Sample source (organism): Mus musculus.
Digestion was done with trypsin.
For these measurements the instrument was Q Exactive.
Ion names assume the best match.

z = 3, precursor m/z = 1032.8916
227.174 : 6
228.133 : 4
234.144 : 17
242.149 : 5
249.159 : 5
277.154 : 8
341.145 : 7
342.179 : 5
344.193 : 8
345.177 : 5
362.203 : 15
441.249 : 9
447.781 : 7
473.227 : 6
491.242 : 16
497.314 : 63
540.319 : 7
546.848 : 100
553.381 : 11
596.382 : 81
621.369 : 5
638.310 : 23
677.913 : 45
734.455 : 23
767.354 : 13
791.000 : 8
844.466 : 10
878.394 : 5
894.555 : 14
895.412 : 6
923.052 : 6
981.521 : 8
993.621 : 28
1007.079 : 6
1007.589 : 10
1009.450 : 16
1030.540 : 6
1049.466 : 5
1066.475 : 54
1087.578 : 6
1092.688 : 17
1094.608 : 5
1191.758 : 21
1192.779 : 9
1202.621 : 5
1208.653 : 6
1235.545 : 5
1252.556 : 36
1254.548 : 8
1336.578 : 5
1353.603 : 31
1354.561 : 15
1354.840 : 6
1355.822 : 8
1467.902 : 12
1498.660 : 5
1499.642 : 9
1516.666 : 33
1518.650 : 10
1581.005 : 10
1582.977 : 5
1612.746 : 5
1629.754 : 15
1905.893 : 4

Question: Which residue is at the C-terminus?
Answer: K = lysine.

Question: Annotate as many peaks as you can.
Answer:
234.144 y2 +SK
362.203 y3 +Q
491.242 y4 +E
638.310 y5 +F
767.354 y6 +E
895.412 y7 +Q
1009.450 y8 +N
1066.475 y9 +G
1252.556 y10 +W
1353.603 y11 +T
1516.666 y12 +Y
1629.754 y13 +I
1905.893 y15 +YL
227.174 b2 +IL
553.381 b5 +RVA
894.555 b8 +PPF
447.781 b8^2+
993.621 b9 +V
497.314 b9^2+
1092.688 b10 +V
546.848 b10^2+
1191.758 b11 +V
596.382 b11^2+
677.913 b12^2+ +Y
1467.902 b13 +L
734.455 b13^2+
791.000 b14^2+ +I
923.052 b16^2+ +YT
344.193 y3-H2O
345.177 y3-NH3
878.394 y7-NH3
1336.578 y11-NH3
1498.660 y12-H2O
1499.642 y12-NH3
1007.079 b17-H2O^2+
249.159 int. YL-CO
277.154 int. YL
342.179 int. PPF
441.249 int. PPFV
540.319 int. PPFVV
1007.589 b17-H2O^2+ isotope

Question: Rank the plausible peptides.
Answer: ILRVAPPFVVVYLIYTWGNQEFEQSK (confidence 0.99)

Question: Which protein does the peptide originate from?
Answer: Cytochrome b-c1 complex subunit 8 (Uqcrq, Q9CQ69), residues 46 to 71.

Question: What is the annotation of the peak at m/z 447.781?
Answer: Assignment for m/z 447.781: b8^2+, i.e. the first 8 residues (ILRVAPPF), charge 2+.

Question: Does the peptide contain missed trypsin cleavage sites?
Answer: Uncut after R3; total 1.

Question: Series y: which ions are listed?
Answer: y2, y3, y4, y5, y6, y7, y8, y9, y10, y11, y12, y13 and y15.